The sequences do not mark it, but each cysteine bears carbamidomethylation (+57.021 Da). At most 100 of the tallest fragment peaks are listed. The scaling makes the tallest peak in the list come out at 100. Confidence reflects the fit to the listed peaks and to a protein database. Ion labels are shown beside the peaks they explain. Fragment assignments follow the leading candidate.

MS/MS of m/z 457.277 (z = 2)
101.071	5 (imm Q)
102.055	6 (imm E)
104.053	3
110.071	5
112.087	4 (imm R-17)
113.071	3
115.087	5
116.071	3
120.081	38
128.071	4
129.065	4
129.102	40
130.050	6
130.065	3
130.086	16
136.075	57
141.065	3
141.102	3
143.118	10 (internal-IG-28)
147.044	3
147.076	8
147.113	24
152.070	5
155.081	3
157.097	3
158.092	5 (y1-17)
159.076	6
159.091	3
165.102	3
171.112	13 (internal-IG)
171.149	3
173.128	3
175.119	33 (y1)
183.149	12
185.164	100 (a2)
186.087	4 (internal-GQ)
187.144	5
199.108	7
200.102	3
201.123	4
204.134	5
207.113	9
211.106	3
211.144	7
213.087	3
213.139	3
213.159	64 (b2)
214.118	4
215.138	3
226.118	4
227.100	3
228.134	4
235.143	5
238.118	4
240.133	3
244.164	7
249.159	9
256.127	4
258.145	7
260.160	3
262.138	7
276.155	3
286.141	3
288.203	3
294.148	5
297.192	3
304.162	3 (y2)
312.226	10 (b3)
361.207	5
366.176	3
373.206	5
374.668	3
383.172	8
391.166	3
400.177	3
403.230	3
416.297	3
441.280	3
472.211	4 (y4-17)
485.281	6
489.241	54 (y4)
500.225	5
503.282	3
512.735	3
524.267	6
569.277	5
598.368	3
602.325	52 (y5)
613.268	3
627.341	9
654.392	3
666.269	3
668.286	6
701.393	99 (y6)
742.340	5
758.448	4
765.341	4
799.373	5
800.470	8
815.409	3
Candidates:
1. LVVIGQER (99%)
Mods: none
Molecular formula: C40H72N12O12
Bond coverage: 5 of 7
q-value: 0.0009
Observed mass: 912.539 Da

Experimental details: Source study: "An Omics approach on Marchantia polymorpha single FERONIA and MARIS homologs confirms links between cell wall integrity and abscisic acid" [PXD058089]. The sample originates from Marchantia polymorpha. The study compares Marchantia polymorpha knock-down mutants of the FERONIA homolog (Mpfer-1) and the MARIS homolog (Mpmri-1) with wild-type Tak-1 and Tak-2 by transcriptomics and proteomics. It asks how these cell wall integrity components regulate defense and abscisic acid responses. Conditions of this sample: run type: fraction series; material: thallus with rhizoids; pooled conditions: Tak-1, Tak-2, Mpfer-1, Mpmri-1; extract: strong cation exchange fractionation; fraction: SCX fraction 7. Proteolytic enzyme: trypsin. These are HCD spectra acquired on Q Exactive Plus.